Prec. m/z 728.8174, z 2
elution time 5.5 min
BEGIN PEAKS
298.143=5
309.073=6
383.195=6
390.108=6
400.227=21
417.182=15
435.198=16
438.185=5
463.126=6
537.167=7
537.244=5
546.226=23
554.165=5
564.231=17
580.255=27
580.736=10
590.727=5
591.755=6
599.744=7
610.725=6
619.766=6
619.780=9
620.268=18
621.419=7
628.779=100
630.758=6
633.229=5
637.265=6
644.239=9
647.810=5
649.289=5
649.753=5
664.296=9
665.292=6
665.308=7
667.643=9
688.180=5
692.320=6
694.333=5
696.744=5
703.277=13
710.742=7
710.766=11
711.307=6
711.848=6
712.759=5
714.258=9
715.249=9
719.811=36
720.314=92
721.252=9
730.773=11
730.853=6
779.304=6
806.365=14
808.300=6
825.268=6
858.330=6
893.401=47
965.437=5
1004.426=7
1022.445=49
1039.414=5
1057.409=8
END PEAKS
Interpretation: EAPHESNYEPQR - 99%
Theoretical neutral mass: 1455.6379 Da
Precursor mass error: -12.1 ppm
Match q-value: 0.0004
Observed mass: 1455.620 Da
Annotated peaks:
BEGIN PEAKS
298.143=5 "unassigned"
309.073=6 "unassigned"
383.195=6 "y3-17"
390.108=6 "unassigned"
400.227=21 "y3"
417.182=15 "b4-18"
435.198=16 "b4"
438.185=5 "unassigned"
463.126=6 "unassigned"
537.167=7 "unassigned"
537.244=5 "unassigned"
546.226=23 "b5-18"
554.165=5 "unassigned"
564.231=17 "b5"
580.255=27 "y9^2"
580.736=10 "unassigned"
590.727=5 "unassigned"
591.755=6 "unassigned"
599.744=7 "unassigned"
610.725=6 "unassigned"
619.766=6 "unassigned"
619.780=9 "y10-18^2"
620.268=18 "y10-17^2"
621.419=7 "unassigned"
628.779=100 "y10^2"
630.758=6 "unassigned"
633.229=5 "unassigned"
637.265=6 "unassigned"
644.239=9 "unassigned"
647.810=5 "unassigned"
649.289=5 "unassigned"
649.753=5 "unassigned"
664.296=9 "y11^2"
665.292=6 "unassigned"
665.308=7 "unassigned"
667.643=9 "unassigned"
688.180=5 "unassigned"
692.320=6 "y5"
694.333=5 "unassigned"
696.744=5 "unassigned"
703.277=13 "unassigned"
710.742=7 "unassigned"
710.766=11 "unassigned"
711.307=6 "unassigned"
711.848=6 "unassigned"
712.759=5 "unassigned"
714.258=9 "unassigned"
715.249=9 "unassigned"
719.811=36 "precursor-18^2"
720.314=92 "precursor-17^2"
721.252=9 "unassigned"
730.773=11 "unassigned"
730.853=6 "unassigned"
779.304=6 "unassigned"
806.365=14 "y6"
808.300=6 "unassigned"
825.268=6 "unassigned"
858.330=6 "unassigned"
893.401=47 "y7"
965.437=5 "unassigned"
1004.426=7 "y8-18"
1022.445=49 "y8"
1039.414=5 "b9-18"
1057.409=8 "b9"
END PEAKS

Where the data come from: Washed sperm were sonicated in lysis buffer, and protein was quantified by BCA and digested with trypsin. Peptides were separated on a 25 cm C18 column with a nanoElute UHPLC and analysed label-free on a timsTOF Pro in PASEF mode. The sample: organism: Macaca fascicularis; material: sperm. Protein cleavage by trypsin. Measurements were performed with timsTOF Pro as the instrument.